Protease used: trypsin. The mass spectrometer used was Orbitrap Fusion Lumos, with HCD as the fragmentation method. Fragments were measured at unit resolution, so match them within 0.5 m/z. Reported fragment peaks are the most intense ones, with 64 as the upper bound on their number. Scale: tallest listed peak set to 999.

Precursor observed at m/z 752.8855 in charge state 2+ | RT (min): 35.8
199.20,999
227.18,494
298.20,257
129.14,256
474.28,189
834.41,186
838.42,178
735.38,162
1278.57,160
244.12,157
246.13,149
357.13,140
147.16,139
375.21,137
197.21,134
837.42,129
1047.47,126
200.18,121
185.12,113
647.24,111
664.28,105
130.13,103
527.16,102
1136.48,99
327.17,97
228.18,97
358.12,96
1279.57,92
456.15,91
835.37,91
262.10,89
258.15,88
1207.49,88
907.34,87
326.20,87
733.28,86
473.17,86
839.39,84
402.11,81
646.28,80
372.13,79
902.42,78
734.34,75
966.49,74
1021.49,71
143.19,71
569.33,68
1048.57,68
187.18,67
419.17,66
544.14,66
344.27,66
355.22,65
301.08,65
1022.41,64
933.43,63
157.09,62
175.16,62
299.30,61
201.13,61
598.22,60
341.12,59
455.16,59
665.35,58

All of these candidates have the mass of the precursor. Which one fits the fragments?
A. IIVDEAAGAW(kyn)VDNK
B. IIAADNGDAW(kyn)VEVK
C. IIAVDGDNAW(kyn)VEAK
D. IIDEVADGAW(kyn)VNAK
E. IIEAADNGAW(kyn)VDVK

Chosen: B (IIAADNGDAW(kyn)VEVK). b and y ion matches: 5 for A, 14 for B, 6 for C, 4 for D and 4 for E.

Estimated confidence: fairly high, 90%
Peak annotations: 147.16 = y1; 246.13 = y2; 375.21 = y3; 474.28 = y4; 664.28 = y5; 735.38 = y6; 907.34 = y8; 1021.49 = y9; 1136.48 = y10; 1207.49 = y11; 1278.57 = y12; 227.18 = b2; 298.20 = b3; 598.22 = b6; 129.14 = y1-H2O; 357.13 = y3-H2O; 646.28 = y5-H2O; 647.24 = y5-NH3; 199.20 = a2; 341.12 = a4; 665.35 = y5+i; 1279.57 = y12+i